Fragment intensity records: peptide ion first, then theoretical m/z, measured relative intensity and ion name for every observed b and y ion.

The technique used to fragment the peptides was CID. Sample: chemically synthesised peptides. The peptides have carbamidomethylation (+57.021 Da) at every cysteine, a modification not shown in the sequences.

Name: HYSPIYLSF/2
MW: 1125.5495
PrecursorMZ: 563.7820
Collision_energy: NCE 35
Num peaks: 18
166.086 5 y1
243.111 1 b4++
253.118 27 y2
301.130 1 b2
366.202 7 y3
381.184 2 b6++
388.162 1 b3
437.727 33 b7++
481.243 100 b8++
529.266 7 y4
598.298 8 b5
642.350 1 y5
739.403 1 y6
761.362 15 b6
826.435 1 y7
874.446 47 b7
961.478 15 b8
989.498 1 y8

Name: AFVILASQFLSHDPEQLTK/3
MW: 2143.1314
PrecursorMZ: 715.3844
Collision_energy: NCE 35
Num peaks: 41
219.113 7 b2
245.155 4 y4++
248.160 7 y2
318.181 20 b3
358.203 20 y6++
361.245 5 y3
431.265 16 b4
484.246 16 y8++
489.303 18 y4
527.762 34 y9++
544.349 27 b5
584.304 68 y10++
615.386 48 b6
618.346 16 y5
657.838 32 y11++
657.864 32 b12++
702.419 15 b7
715.377 1 b13++
715.398 1 y6
765.383 43 y13++
800.902 70 y14++
828.425 6 b15++
830.425 21 y7
830.477 21 b8
857.444 69 y15++
892.454 14 b16++
913.986 52 y16++
948.996 19 b17++
963.520 100 y17++
967.484 38 y8
977.545 25 b9
999.520 27 b18++
1054.516 3 y9
1090.630 16 b10
1167.600 3 y10
1177.662 3 b11
1314.669 2 y11
1314.720 2 b12
1429.747 1 b13
1442.727 1 y12
1655.843 1 b15

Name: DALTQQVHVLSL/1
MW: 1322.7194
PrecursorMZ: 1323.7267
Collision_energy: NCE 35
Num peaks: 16
401.203 1 b4
431.286 1 y4
529.262 1 b5
568.345 10 y5
657.320 2 b6
667.414 3 y6
756.389 9 b7
795.472 2 y7
893.448 41 b8
923.531 1 y8
992.516 100 b9
1024.579 3 y9
1105.600 76 b10
1137.663 2 y10
1192.632 22 b11
1208.700 11 y11

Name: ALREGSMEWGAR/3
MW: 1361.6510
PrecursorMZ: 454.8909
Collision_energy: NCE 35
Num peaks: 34
152.092 1 y3++
171.118 1 b3++
175.119 6 y1
185.128 2 b2
235.640 1 b4++
245.132 18 y4++
246.156 7 y2
264.150 1 b5++
303.178 66 y3
307.666 2 b6++
309.653 9 y5++
341.230 11 b3
373.187 17 b7++
375.174 13 y6++
418.690 5 y7++
437.708 89 b8++
447.200 5 y8++
470.272 3 b4
489.257 100 y4
511.722 2 y9++
527.294 4 b5
530.748 66 b9++
559.258 7 b10++
589.772 20 y10++
594.777 9 b11++
614.326 11 b6
618.299 39 y5
646.314 2 y11++
745.366 20 b7
749.340 3 y6
836.372 1 y7
874.409 23 b8
893.393 1 y8
1022.436 1 y9

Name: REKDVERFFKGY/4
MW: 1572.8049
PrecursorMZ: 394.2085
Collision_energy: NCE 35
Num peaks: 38
138.753 1 b3+++
143.579 1 b2++
177.096 1 b4+++
182.081 16 y1
207.627 5 b3++
210.119 1 b5+++
239.103 19 y2
253.133 1 b6+++
265.140 70 b4++
273.150 1 y6+++
286.151 44 b2
305.167 9 b7+++
314.674 10 b5++
316.164 2 y7+++
331.171 1 y5++
349.187 10 y8+++
367.198 8 y3
379.196 2 b6++
387.529 7 y9+++
403.212 2 b9+++
409.221 21 y6++
414.246 51 b3
445.910 68 b10+++
457.246 3 b7++
473.242 2 y11+++
473.743 82 y7++
514.266 9 y4
523.277 100 y8++
529.273 20 b4
580.790 74 y9++
604.315 26 b9++
644.838 3 y10++
661.334 5 y5
668.362 1 b10++
709.359 4 y11++
757.384 1 b6
817.436 1 y6
946.478 1 y7

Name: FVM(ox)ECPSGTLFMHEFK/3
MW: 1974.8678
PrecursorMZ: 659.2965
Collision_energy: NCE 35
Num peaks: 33
212.116 1 y3++
247.144 5 b2
294.181 1 y2
346.165 1 y5++
394.180 1 b3
423.224 1 y3
476.241 1 y7++
523.222 1 b4
555.276 1 y9++
560.283 2 y4
598.792 1 y10++
647.318 3 y11++
683.253 1 b5
691.323 1 y5
727.334 4 y12++
777.333 1 b13++
791.855 6 y13++
838.392 2 y6
841.854 3 b14++
865.373 100 y14++
867.338 1 b7
914.907 3 y15++
915.388 2 b15++
951.476 1 y7
1025.407 1 b9
1052.523 1 y8
1109.545 1 y9
1138.491 1 b10
1196.577 1 y10
1285.559 1 b11
1293.630 1 y11
1416.600 1 b12
1453.660 1 y12

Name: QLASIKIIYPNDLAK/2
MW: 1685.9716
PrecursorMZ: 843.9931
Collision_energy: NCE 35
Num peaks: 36
242.150 1 b2
313.187 3 b3
331.234 16 y3
400.219 7 b4
434.287 2 b8++
446.261 3 y4
467.256 4 y8++
513.303 12 b5
560.304 5 y5
564.345 1 b10++
587.845 5 y10++
621.366 3 b11++
641.398 10 b6
644.387 11 y11++
657.357 68 y6
678.880 7 b12++
687.903 7 y12++
723.422 24 y13++
735.422 6 b13++
754.482 25 b7
779.964 16 y14++
820.420 100 y7
867.566 28 b8
933.504 70 y8
1030.630 28 b9
1046.588 65 y9
1127.682 3 b10
1174.683 53 y10
1241.725 2 b11
1287.767 10 y11
1356.752 12 b12
1374.799 12 y12
1445.836 11 y13
1469.836 6 b13
1540.873 9 b14
1558.920 1 y14

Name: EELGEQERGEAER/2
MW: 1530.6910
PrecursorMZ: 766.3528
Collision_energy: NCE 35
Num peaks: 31
259.092 2 b2
304.162 2 y2
359.186 4 y6++
372.177 1 b3
375.199 30 y3
423.707 2 y7++
429.198 1 b4
486.225 1 b8++
487.736 16 y8++
504.241 2 y4
514.736 1 b9++
552.257 5 y9++
558.241 2 b5
561.263 30 y5
580.768 7 y10++
637.310 100 y11++
679.297 2 b12++
686.299 4 b6
701.831 36 y12++
717.364 24 y6
815.342 3 b7
846.406 1 y7
971.443 12 b8
974.465 1 y8
1028.464 6 b9
1103.508 1 y9
1157.507 26 b10
1160.529 1 y10
1228.544 6 b11
1273.613 1 y11
1357.587 26 b12

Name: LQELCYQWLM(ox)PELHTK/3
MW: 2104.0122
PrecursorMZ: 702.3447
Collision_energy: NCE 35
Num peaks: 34
242.150 7 b2
248.160 1 y2
314.177 1 y5++
362.703 3 y6++
371.193 4 b3
385.219 1 y3
484.277 2 b4
492.763 1 y8++
498.303 1 y4
585.802 2 y9++
627.346 1 y5
644.307 2 b5
649.832 3 y10++
724.399 18 y6
731.363 5 y11++
807.371 2 b6
811.379 13 y12++
867.921 20 y13++
871.434 9 y7
929.437 1 b14++
932.442 100 y14++
935.429 4 b7
979.961 1 b15++
984.518 3 y8
996.471 4 y15++
1121.508 4 b8
1170.598 2 y9
1234.593 1 b9
1298.656 1 y10
1381.628 1 b10
1461.719 1 y11
1478.681 1 b11
1607.723 1 b12
1720.807 1 b13